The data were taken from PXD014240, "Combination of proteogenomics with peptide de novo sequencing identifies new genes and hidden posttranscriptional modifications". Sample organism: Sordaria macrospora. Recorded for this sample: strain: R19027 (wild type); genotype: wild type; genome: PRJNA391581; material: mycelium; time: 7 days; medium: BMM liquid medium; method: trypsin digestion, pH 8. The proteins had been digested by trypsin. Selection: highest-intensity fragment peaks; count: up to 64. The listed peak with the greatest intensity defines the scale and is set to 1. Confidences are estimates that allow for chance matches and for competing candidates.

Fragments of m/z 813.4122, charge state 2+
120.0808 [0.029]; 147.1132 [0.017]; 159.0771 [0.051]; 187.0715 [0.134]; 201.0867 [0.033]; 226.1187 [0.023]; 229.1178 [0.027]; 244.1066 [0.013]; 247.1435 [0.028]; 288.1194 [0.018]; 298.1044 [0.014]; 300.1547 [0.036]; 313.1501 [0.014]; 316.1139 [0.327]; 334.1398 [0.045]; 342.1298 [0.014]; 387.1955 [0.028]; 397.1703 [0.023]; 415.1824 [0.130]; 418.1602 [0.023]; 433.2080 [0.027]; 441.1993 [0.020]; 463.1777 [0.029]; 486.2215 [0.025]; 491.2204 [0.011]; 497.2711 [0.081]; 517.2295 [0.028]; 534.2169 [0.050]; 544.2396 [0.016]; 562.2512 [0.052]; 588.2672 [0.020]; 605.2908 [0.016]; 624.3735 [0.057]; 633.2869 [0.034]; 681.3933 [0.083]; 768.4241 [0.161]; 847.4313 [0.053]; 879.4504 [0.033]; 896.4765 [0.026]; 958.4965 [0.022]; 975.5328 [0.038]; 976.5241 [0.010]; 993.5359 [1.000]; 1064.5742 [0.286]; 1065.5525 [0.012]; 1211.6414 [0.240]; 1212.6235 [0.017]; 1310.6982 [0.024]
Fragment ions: 147.1132 is y1 +K, 624.3735 is y6, 681.3933 is y7 +G, 768.4241 is y8 +S, 896.4765 is y9 +Q, 993.5359 is y10 +P, 497.2711 is y10^2+, 1064.5742 is y11 +A, 1211.6414 is y12 +F, 187.0715 is b2 +DA, 316.1139 is b3 +E, 415.1824 is b4 +V, 562.2512 is b5 +F, 633.2869 is b6 +A, 879.4504 is y9-NH3, 975.5328 is y10-H2O, 298.1044 is b3-H2O, 397.1703 is b4-H2O, 544.2396 is b5-H2O, 159.0771 is a2, 288.1194 is a3, 605.2908 is a6, 201.0867 is AE internal, 226.1187 is PQ internal, 229.1178 is EV internal, 247.1435 is VF internal, 300.1547 is AEV internal, 313.1501 is PQS internal, 120.0808 is Imm-F
First choice: DAEVFAPQSGPN[Ammonia-loss]GLIK
Confidence: favoured